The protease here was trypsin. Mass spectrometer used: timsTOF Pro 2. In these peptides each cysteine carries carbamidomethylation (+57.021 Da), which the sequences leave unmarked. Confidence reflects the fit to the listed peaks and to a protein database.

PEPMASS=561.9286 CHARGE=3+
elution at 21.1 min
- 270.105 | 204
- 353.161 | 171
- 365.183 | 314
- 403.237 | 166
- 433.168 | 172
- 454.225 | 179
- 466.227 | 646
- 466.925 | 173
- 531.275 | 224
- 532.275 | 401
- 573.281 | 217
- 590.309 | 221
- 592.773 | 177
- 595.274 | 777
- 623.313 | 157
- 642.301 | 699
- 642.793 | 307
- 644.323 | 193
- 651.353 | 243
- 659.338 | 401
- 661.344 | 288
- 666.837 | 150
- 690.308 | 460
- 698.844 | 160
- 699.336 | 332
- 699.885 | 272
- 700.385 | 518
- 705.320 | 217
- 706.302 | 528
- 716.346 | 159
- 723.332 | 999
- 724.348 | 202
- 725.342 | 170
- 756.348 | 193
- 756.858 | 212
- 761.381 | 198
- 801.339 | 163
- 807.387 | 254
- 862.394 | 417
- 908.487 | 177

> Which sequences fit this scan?
1. ATDLKDW(diox)VQETM(ox)AK	0.90

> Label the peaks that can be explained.
270.105 → b3-H2O
353.161 → y6-H2O++
365.183 → y3
433.168 → internal-DW(diox)V
466.227 → y4
531.275 → y5-CH4SO
595.274 → y5
642.301 → y10++
644.323 → b6
659.338 → y6-CH4SO
666.837 → y11-CH4SO++
698.844 → y11++
705.320 → y6-H2O
706.302 → y6-NH3
723.332 → y6
756.348 → y12++
862.394 → b7

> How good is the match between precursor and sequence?
The m/z should be 561.9347 in theory, so the error is -10.8 ppm.

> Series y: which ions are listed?
y3, y4, y5, y6, y10, y11 and y12.

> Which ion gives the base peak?
Identity of m/z 723.332: y6 - the last 6 residues (QETMAK), charge 1+.